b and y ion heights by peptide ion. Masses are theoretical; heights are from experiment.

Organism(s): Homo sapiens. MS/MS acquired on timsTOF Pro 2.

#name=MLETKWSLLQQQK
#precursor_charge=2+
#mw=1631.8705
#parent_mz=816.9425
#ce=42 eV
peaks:
• 275.171 → 59 "y2"
• 403.230 → 87 "y3"
• 475.222 → 51 "b4"
• 531.289 → 100 "y4"
• 603.317 → 61 "b5"
• 644.373 → 64 "y5"
• 757.457 → 56 "y6"
• 789.396 → 69 "b6"
• 844.489 → 90 "y7"
• 876.428 → 46 "b7"
• 989.512 → 21 "b8"
• 1030.568 → 92 "y8"
• 1102.597 → 49 "b9"
• 1158.663 → 51 "y9"
• 1230.655 → 40 "b10"
• 1259.711 → 44 "y10"
• 1358.714 → 40 "b11"
• 1388.753 → 56 "y11"

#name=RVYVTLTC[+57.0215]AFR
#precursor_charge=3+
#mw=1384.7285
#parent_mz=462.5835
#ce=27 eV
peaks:
• 322.187 → 29 "y2"
• 393.224 → 14 "y3"
• 419.240 → 26 "b3"
• 518.309 → 37 "b4"
• 553.255 → 26 "y4"
• 619.356 → 48 "b5"
• 654.303 → 100 "y5"
• 732.440 → 59 "b6"
• 767.387 → 82 "y6"
• 833.488 → 31 "b7"
• 868.435 → 33 "y7"

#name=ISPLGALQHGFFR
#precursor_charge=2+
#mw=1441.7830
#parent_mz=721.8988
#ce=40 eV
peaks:
• 322.187 → 66 "y2"
• 468.282 → 85 "b5"
• 469.256 → 100 "y3"
• 526.277 → 67 "y4"
• 539.319 → 32 "b6"
• 652.403 → 40 "b7"
• 663.336 → 56 "y5"
• 780.461 → 37 "b8"
• 791.395 → 64 "y6"
• 904.479 → 22 "y7"
• 917.520 → 38 "b9"
• 975.516 → 92 "y8"
• 1032.537 → 83 "y9"
• 1145.621 → 17 "y10"
• 1242.674 → 57 "y11"

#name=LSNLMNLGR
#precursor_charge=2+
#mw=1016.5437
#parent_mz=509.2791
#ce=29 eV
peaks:
• 315.166 → 36 "b3"
• 345.224 → 53 "y3"
• 428.250 → 23 "b4"
• 459.267 → 79 "y4"
• 559.291 → 90 "b5"
• 590.308 → 81 "y5"
• 673.334 → 21 "b6"
• 703.392 → 57 "y6"
• 786.418 → 6 "b7"
• 817.435 → 44 "y7"
• 904.467 → 100 "y8"

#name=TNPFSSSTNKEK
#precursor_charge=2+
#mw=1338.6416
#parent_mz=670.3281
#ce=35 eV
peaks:
• 619.341 → 100 "y5"
• 706.373 → 69 "y6"
• 793.405 → 46 "y7"
• 880.437 → 47 "y8"
• 1124.558 → 73 "y10"

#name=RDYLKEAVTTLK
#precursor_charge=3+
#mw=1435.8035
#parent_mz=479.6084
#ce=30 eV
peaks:
• 260.197 → 35 "y2"
• 361.245 → 49 "y3"
• 403.214 → 80 "b6^2+"
• 435.199 → 56 "b3"
• 438.732 → 66 "b7^2+"
• 462.292 → 38 "y4"
• 538.790 → 91 "b9^2+"
• 548.283 → 48 "b4"
• 561.361 → 31 "y5"
• 583.345 → 6 "y10^2+"
• 589.314 → 100 "b10^2+"
• 632.398 → 62 "y6"
• 645.856 → 36 "b11^2+"
• 676.378 → 88 "b5"
• 761.440 → 43 "y7"
• 805.420 → 24 "b6"
• 876.457 → 28 "b7"
• 889.535 → 80 "y8"
• 975.526 → 38 "b8"
• 1002.619 → 12 "y9"

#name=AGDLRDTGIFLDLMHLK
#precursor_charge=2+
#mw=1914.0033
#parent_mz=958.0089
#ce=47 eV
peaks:
• 260.197 → 34 "y2"
• 397.256 → 42 "y3"
• 513.278 → 39 "b5"
• 528.296 → 100 "y4"
• 641.380 → 27 "y5"
• 869.491 → 40 "y7"
• 899.458 → 27 "b9"
• 1016.560 → 25 "y8"
• 1046.526 → 26 "b10"
• 1274.638 → 30 "b12"
• 1287.713 → 44 "y11"
• 1518.762 → 30 "b14"

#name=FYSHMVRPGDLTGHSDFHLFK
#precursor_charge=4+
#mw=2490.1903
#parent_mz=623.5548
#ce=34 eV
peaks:
• 294.181 → 57 "y2"
• 311.139 → 8 "b2"
• 346.200 → 53 "y5^2+"
• 398.171 → 40 "b3"
• 407.265 → 100 "y3"
• 515.759 → 79 "y8^2+"
• 535.230 → 61 "b4"
• 538.261 → 15 "b9^2+"
• 544.324 → 34 "y4"
• 595.774 → 68 "b10^2+"
• 651.336 → 99 "y11^2+"
• 666.270 → 50 "b5"
• 691.393 → 65 "y5"
• 731.351 → 26 "b13^2+"
• 737.360 → 68 "y13^2+"
• 785.886 → 51 "y14^2+"
• 806.420 → 51 "y6"
• 893.452 → 90 "y7"
• 900.910 → 39 "b16^2+"
• 921.440 → 54 "b7"
• 974.444 → 49 "b17^2+"
• 978.991 → 61 "y17^2+"
• 1042.973 → 45 "b18^2+"
• 1047.521 → 75 "y18^2+"
• 1188.580 → 26 "y10"
• 1190.541 → 68 "b10"

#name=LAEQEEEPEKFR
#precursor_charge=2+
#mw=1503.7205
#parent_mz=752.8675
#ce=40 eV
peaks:
• 314.171 → 100 "b3"
• 322.187 → 40 "y2"
• 442.230 → 53 "b4"
• 450.282 → 91 "y3"
• 571.272 → 55 "b5"
• 676.378 → 43 "y5"
• 700.315 → 45 "b6"
• 805.420 → 6 "y6"
• 829.357 → 6 "b7"
• 934.463 → 26 "y7"
• 1063.505 → 22 "y8"
• 1183.548 → 38 "b10"
• 1191.564 → 40 "y9"
• 1320.607 → 52 "y10"

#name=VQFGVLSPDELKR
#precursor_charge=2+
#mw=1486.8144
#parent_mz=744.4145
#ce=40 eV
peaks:
• 228.134 → 52 "b2"
• 375.203 → 24 "b3"
• 432.224 → 13 "b4"
• 531.293 → 24 "b5"
• 644.377 → 18 "b6"
• 660.367 → 39 "y5"
• 731.409 → 29 "b7"
• 757.420 → 34 "y6"
• 828.461 → 21 "b8"
• 844.452 → 100 "y7"
• 957.536 → 35 "y8"
• 1056.605 → 21 "y9"
• 1113.626 → 23 "y10"
• 1260.695 → 12 "y11"

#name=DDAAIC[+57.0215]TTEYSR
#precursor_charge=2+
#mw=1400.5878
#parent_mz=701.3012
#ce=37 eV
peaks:
• 302.098 → 71 "b3"
• 373.135 → 54 "b4"
• 486.219 → 33 "b5"
• 554.257 → 92 "y4"
• 655.305 → 31 "y5"
• 756.352 → 69 "y6"
• 916.383 → 72 "y7"
• 1029.467 → 100 "y8"
• 1100.504 → 49 "y9"